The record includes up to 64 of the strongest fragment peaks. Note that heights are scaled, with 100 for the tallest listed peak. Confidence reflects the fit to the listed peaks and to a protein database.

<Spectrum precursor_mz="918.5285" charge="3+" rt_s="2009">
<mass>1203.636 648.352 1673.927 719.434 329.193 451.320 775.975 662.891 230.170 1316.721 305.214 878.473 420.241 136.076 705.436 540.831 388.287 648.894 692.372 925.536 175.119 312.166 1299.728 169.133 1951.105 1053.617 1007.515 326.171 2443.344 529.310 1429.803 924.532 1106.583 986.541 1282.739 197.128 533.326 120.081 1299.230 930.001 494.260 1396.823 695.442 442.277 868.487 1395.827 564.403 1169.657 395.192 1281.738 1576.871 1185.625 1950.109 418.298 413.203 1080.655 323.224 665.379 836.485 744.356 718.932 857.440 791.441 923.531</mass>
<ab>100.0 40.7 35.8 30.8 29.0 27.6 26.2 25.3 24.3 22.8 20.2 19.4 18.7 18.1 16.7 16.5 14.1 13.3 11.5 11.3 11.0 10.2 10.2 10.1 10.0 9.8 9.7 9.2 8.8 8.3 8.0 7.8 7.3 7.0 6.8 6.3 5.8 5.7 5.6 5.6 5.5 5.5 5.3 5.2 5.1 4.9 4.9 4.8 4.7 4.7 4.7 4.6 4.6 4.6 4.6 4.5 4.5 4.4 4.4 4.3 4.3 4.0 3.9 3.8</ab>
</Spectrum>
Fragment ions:
120.081	imm(F)
136.076	imm(Y)
169.133	int(PV-CO)
175.119	y1
197.128	int(PV)
305.214	intact tag
312.166	y3-NH3
326.171	int(PVE)
329.193	y3
413.203	int(PVES)
420.241	b1
442.277	y4
529.310	y5
533.326	b2
540.831	b4 2+
648.352	b3
662.891	b6 2+
692.372	y6
719.434	b7 2+
775.975	b8 2+
791.441	y7
878.473	y8
1007.515	y9
1053.617	y16 2+
1080.655	b4
1106.583	y10
1185.625	y11-H2O
1203.636	y11
1316.721	y12
1429.803	y13
1576.871	y14
1673.927	y15
Best candidate: (tmtpro)-DLDK(tmtpro)PFLLPVESVYSIPGR, 99%
Modified residues: a TMTpro tag on the N-terminus and a TMTpro tag on K4; Share of listed intensity explained: 68%; Cleavages seen: 17 of 18; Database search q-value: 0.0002; From protein: Elongation factor Tu, mitochondrial (Tufm, Q8BFR5); Organism: Mus musculus

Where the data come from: The sample was sourced from Mus musculus. The study asks how the cardiomyopathy-causing Actn2 p.Met228Thr missense variant affects the developing heart, using homozygous mouse embryos, which die before birth. Ventricles from wild-type and homozygous E15.5 embryos (6 per group) were compared by TMT-labelled quantitative proteomics, multiplexed in a single run. Conditions of this sample: strain: C57BL/6J; material: embryonic heart ventricle; time: embryonic day 15.5; multiplexed genotypes: wild type and homozygous Actn2 p.Met228Thr (6 each). The digesting enzyme was trypsin. Acquired on Q Exactive HF.